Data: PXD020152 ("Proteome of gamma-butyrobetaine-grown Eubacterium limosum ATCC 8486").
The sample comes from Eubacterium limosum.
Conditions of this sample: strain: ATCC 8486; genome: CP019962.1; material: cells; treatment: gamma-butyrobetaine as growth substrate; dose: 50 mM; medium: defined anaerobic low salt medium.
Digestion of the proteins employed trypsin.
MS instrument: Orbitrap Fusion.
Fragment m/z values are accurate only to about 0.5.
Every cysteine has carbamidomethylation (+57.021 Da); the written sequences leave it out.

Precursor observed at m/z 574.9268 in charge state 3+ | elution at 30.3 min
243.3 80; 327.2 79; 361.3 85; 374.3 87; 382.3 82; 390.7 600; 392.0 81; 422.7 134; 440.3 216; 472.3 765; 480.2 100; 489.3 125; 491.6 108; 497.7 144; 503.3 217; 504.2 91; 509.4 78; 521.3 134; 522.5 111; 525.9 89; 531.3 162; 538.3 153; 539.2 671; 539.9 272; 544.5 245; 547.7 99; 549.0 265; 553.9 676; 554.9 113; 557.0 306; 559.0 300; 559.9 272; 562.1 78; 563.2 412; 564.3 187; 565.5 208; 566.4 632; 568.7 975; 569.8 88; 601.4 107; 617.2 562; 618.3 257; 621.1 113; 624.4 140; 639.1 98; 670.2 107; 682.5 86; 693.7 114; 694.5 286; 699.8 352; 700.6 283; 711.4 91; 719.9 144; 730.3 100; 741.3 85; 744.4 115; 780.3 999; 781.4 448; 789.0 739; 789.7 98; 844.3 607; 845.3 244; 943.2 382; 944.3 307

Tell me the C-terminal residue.
Lysine, symbol K.

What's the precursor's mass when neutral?
1721.759 Da, calculated as (m/z − 1.00728) × 3.

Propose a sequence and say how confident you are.
  YYESWDVYNEQVK (prob. 0.99)

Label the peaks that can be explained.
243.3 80 ?; 327.2 79 b2; 361.3 85 ?; 374.3 87 y3; 382.3 82 ?; 390.7 600 y6(2+); 392.0 81 ?; 422.7 134 b6(2+); 440.3 216 y7(2+); 472.3 765 b7(2+); 480.2 100 ?; 489.3 125 ?; 491.6 108 ?; 497.7 144 y8(2+); 503.3 217 y4; 504.2 91 y4 M+1; 509.4 78 ?; 521.3 134 ?; 522.5 111 ?; 525.9 89 ?; 531.3 162 ?; 538.3 153 ?; 539.2 671 ?; 539.9 272 ?; 544.5 245 ?; 547.7 99 ?; 549.0 265 ?; 553.9 676 b8(2+); 554.9 113 ?; 557.0 306 ?; 559.0 300 ?; 559.9 272 ?; 562.1 78 ?; 563.2 412 ?; 564.3 187 ?; 565.5 208 ?; 566.4 632 ?; 568.7 975 ?; 569.8 88 ?; 601.4 107 ?; 617.2 562 y5; 618.3 257 y5 M+1; 621.1 113 ?; 624.4 140 ?; 639.1 98 ?; 670.2 107 ?; 682.5 86 ?; 693.7 114 ?; 694.5 286 ?; 699.8 352 ?; 700.6 283 ?; 711.4 91 ?; 719.9 144 ?; 730.3 100 ?; 741.3 85 ?; 744.4 115 ?; 780.3 999 y6 or y12(2+); 781.4 448 ?; 789.0 739 b12(2+); 789.7 98 ?; 844.3 607 b6; 845.3 244 b6 M+1; 943.2 382 b7; 944.3 307 ?

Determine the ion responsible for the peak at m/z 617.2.
For m/z 617.2, the assignment is y5: the last 5 residues (NEQVK), charge 1+.